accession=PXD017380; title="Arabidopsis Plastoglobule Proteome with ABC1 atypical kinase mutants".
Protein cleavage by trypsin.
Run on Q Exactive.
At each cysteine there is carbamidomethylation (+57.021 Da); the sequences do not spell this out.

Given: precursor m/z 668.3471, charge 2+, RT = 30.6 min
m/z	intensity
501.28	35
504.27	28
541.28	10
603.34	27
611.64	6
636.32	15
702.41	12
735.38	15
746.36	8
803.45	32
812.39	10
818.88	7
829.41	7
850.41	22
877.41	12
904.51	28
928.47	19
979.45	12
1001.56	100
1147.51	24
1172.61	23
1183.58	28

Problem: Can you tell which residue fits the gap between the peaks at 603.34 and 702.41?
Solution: The gap is 99.07, which matches valine (V), residue mass 99.07.

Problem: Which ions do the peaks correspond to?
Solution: 504.27 -> y4; 603.34 -> y5; 702.41 -> y6; 803.45 -> y7; 904.51 -> y8; 1001.56 -> y9; 501.28 -> y9^2; 1172.61 -> y11; 928.47 -> b9-NH3

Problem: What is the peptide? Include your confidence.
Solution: YGNPTTVVLEDK (prob. 0.99)

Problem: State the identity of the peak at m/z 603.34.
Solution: That's y5 at m/z 603.34, in other words the last 5 residues (VLEDK), charge 1+.

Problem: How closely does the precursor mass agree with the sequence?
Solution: Calc. m/z 668.3432, error +5.9 ppm.